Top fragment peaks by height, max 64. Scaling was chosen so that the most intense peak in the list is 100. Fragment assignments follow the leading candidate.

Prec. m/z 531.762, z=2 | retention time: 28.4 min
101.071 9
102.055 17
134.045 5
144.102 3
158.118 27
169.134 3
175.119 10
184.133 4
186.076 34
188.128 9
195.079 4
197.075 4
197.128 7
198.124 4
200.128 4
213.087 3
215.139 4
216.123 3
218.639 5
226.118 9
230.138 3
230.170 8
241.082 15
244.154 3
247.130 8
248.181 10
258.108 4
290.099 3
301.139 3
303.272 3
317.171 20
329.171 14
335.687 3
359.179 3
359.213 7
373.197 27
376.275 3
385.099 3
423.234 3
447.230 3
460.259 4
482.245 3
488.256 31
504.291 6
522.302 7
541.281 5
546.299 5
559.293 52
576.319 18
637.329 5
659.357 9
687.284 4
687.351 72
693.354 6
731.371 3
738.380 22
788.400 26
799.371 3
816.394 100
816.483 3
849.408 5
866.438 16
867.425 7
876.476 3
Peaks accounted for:
  816.394 b5
  687.351 b4
  559.293 b3
  488.256 b2
  788.400 a5
  102.055 E immonium
  659.357 a4
  101.071 Q immonium
  247.130 y2
  230.170 tag ion
  359.213 b1
  134.045 y1
  541.281 b3-18
  687.284 y6-17
  460.259 a2
  799.371 b5-17
ID: [+229.1629]-EEAQEID
Conf.: 98%
Calculated monoisotopic mass: 1061.5080 Da; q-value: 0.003; Measured neutral mass: 1061.509 Da; Specificity: one end was not made by the enzyme

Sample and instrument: Sampled organism(s): Mus musculus. Plasma from pre-diabetic NOD mice (a type 1 diabetes model) was profiled as whole depleted plasma and as plasma-derived extracellular vesicle fractions. The aim was to test whether parallel analysis increases proteome depth and helps find tissue-enriched proteins. Recorded for this sample: strain: NOD; fraction: HiRIEF fraction 01. Cleavage enzyme: trypsin. The instrument was Q Exactive HF, and the fragmentation method was HCD.